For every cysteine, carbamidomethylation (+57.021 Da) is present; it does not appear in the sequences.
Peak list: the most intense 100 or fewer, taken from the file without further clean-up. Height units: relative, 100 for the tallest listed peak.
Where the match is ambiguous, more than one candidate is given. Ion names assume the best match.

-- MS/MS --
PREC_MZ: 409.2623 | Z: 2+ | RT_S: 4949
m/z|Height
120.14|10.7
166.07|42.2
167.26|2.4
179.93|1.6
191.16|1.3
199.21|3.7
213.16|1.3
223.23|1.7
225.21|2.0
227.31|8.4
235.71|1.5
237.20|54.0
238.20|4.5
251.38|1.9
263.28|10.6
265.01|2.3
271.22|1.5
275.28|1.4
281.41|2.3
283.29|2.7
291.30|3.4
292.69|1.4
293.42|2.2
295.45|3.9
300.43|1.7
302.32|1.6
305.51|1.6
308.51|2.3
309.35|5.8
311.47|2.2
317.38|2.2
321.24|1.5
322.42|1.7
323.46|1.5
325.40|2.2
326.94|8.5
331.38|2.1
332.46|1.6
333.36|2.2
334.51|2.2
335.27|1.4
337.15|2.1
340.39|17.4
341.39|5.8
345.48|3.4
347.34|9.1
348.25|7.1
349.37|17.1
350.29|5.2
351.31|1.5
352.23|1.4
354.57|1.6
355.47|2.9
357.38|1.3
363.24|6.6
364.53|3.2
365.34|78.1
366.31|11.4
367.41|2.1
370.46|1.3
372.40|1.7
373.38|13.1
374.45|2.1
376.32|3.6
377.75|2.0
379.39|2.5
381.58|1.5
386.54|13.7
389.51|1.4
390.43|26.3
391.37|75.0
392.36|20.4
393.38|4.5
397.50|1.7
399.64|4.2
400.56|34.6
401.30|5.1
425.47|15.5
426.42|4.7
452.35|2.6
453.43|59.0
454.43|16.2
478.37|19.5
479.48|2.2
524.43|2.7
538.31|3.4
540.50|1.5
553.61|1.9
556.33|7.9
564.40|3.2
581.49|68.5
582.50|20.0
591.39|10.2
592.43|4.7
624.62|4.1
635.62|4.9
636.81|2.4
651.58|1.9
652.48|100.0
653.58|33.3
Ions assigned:
y1 +F 166.07
y2 +A 237.20
y3 +Q 365.34
y4 +I 478.37
y5 +L 591.39
b2 +LL 227.31
b3 +L 340.39
b4 +I 453.43
b5 +Q 581.49
b6 +A 652.48
y3-H2O 347.34
a2 199.21
a4 425.47
prec-H2O^2 400.56
imm F 120.14
y3+i 366.31
b4+i 454.43
y4+i 479.48
b5+i 582.50
y5+i 592.43
b6+i 653.58
Ranked matches:
  LLLIQAF, 98%
Mods: none | Formula: C41H68N8O9 | Error: -1.1 ppm | Share of listed intensity explained: 62% | Bond coverage: 5 of 6 | Protein: Cytoplasmic dynein 1 heavy chain 1 (Dync1h1, Q9JHU4) | Protein positions: 3988-3994 | Taxon: Mus musculus | Cleavage: one end was not made by the enzyme | Stretches of unproven order: none

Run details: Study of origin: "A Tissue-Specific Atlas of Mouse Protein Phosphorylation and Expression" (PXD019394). In terms of species, the sample is from Mus musculus. Sample conditions: run type: fraction series; material: brain; extract: whole proteome, in-gel tryptic digest; fraction: 1. Proteolysis was carried out with trypsin. Spectra from LTQ Orbitrap, fragmentation method CID. Low-resolution MS/MS; allow 0.5 m/z on fragment masses.